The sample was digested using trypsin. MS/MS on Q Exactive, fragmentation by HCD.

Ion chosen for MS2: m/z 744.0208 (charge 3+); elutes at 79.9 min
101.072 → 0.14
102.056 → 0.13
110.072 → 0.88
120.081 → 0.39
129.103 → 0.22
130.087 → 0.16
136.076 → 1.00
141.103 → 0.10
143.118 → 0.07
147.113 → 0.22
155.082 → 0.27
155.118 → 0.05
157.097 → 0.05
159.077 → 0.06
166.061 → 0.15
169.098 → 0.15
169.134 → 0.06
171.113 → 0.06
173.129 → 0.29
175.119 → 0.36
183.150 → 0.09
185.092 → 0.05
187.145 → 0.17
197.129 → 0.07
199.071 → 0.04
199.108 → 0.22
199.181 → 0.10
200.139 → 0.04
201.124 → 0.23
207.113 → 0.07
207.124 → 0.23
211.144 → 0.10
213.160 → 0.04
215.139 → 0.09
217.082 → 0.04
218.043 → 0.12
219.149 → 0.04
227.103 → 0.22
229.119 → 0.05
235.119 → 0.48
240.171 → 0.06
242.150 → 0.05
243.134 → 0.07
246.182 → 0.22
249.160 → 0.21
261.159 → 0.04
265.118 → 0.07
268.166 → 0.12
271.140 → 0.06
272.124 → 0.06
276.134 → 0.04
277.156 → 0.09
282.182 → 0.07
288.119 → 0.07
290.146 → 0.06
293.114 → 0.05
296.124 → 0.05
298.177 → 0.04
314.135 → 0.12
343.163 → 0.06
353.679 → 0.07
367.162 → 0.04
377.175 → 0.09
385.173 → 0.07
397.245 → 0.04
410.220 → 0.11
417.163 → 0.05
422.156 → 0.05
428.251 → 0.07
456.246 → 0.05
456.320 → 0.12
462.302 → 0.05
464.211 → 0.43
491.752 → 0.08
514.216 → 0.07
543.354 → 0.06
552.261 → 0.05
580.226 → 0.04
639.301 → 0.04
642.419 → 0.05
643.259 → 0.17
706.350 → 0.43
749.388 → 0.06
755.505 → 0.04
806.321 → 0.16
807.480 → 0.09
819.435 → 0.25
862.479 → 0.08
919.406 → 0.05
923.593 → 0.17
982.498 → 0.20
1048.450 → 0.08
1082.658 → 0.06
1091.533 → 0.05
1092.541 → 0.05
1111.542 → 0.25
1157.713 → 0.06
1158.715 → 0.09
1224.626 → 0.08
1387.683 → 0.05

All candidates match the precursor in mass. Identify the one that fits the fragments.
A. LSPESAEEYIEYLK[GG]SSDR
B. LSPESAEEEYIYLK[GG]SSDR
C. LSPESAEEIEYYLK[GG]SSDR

The answer is A. Matches (b and y ions) = 15 for A, 13 for B and 13 for C.

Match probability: 99%
Peak annotations:
102.056  E immonium
136.076  Y immonium
173.129  a2
175.119  y1
201.124  b2
288.119  internal ESA
290.146  y2
296.124  internal SPE-18
298.177  b3
314.135  internal SPE
353.679  y5^2+
377.175  y3
385.173  internal PESA
410.220  y6^2+
417.163  internal ESAE
422.156  internal EEY
464.211  y4
491.752  y7^2+
514.216  internal PESAE
643.259  internal PESAEE
706.350  y5
819.435  y6
982.498  y7
1111.542  y8
1224.626  y9
1387.683  y10
Another precursor seems to contribute: FSPHM[Oxidation]VAPAHPGLPTSGIPHPAIVSPIVK, charge 4, m/z 743.41; its peaks: y1 147.113, y2 246.182, y4 456.320, y5 543.354, y6 642.419, y7 755.505, y9 923.593, y11 1157.713